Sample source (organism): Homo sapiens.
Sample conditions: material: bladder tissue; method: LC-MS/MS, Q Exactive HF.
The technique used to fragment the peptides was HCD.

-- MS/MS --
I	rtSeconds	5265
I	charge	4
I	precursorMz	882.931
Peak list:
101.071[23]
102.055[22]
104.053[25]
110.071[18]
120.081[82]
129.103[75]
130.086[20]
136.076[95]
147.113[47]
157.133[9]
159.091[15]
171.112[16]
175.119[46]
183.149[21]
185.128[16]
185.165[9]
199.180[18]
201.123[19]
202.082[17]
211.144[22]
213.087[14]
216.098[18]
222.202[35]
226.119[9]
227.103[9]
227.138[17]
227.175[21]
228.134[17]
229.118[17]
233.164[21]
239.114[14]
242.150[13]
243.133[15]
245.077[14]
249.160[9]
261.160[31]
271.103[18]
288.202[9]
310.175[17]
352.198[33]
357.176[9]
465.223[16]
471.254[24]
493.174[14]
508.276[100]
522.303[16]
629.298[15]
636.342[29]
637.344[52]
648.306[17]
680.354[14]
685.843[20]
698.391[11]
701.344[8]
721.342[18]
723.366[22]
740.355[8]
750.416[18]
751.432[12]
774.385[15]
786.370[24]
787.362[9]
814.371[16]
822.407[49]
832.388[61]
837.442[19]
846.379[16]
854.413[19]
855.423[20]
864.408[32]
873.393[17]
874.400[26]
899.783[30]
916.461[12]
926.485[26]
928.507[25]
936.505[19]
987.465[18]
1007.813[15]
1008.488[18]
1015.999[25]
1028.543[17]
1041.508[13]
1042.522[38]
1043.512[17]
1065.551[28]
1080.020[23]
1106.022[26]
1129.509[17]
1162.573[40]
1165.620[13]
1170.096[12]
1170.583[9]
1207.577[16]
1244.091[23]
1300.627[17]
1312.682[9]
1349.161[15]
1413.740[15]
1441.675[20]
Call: GGDKLETMPLYLEDDIRPDIKDDIYDPTYK
Confidence in the match: 0.99
Chemical formula: C157H242N36O54S; Explained intensity: 39%; From protein: Stearoyl-CoA desaturase (SCD, O00767); Protein positions: 31-60; Organism: Homo sapiens; Residues the ladder does not order: G1-L5, E6-T7, I16-D19, D22-I24, Y25-D26, P27-T28
Fragment assignments: 147.113 (y1) | 310.175 (y2) | 508.276 (y4) | 786.370 (y6) | 1129.509 (y9) | 629.298 (y10++) | 685.843 (y11++) | 926.485 (y15++) | 1041.508 (y17++) | 1106.022 (y18++) | 1162.573 (y19++) | 1244.091 (y20++) | 1300.627 (y21++) | 1349.161 (y22++) | 899.783 (y22+++) | 471.254 (b5) | 701.344 (b7) | 832.388 (b8) | 465.223 (b9++) | 1042.522 (b10) | 1080.020 (b19++) | 1007.813 (b26+++) | 129.103 (y1-H2O) | 130.086 (y1-NH3) | 814.371 (b8-H2O) | 202.082 (a3) | 102.055 (E immonium) | 104.053 (M immonium) | 136.076 (Y immonium)